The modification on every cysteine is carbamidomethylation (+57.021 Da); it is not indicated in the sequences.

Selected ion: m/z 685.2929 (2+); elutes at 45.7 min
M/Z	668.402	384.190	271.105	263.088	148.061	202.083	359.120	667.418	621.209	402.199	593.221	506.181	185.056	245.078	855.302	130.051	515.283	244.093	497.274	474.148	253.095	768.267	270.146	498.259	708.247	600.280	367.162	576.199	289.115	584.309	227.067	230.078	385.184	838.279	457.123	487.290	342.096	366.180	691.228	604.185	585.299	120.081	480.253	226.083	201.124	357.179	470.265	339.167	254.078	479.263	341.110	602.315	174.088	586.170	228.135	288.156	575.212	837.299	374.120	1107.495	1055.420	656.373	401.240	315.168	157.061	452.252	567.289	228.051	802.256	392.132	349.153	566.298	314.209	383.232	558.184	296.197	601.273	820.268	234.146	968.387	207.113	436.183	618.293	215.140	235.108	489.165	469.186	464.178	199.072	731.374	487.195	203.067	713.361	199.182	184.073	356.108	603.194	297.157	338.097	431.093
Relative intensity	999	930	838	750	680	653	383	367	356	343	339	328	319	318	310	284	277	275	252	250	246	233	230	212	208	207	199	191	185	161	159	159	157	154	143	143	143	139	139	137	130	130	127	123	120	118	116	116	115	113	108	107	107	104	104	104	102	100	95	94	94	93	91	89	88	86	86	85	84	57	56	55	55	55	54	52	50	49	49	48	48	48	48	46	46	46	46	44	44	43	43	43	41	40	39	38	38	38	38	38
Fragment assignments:
- 120.081: imm. F
- 130.051: y1-H2O
- 148.061: y1
- 174.088: a2
- 184.073: b2-H2O
- 185.056: b2-NH3
- 201.124: SL internal
- 202.083: b2
- 207.113: SF-CO internal
- 226.083: NE-H2O internal
- 230.078: DN internal
- 235.108: SF internal
- 244.093: NE internal
- 245.078: y2-H2O
- 263.088: y2
- 270.146: SSL-H2O internal
- 271.105: b3-H2O
- 288.156: SSL internal
- 289.115: b3
- 296.197: SLL-H2O internal
- 314.209: SLL internal
- 341.110: DNE-H2O internal
- 359.120: DNE internal
- 374.120: y3-H2O
- 384.190: b4-H2O
- 392.132: y3
- 401.240: SSLL internal
- 402.199: b4
- 464.178: SFDN internal
- 474.148: DNED internal
- 487.290: a5
- 497.274: b5-H2O
- 498.259: b5-NH3
- 515.283: b5
- 584.309: b6-H2O
- 602.315: b6
- 603.194: y5-H2O
- 731.374: b7-H2O
- 768.267: y6
- 837.299: y7-H2O
- 838.279: y7-NH3
- 855.302: y7
- 968.387: y8
- 1107.495: b10
Assignment: NSSLLSFDNEDE
Estimated confidence: 0.99
Molecular formula: C56H84N14O26; Calculated mass: 1368.5681 Da; From protein: Uncharacterized protein KIAA1143 (KIAA1143, Q96AT1); Residues: 141-152; Measured neutral mass: 1368.571 Da

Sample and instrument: The material is from Homo sapiens. The spectra were recorded with HCD fragmentation.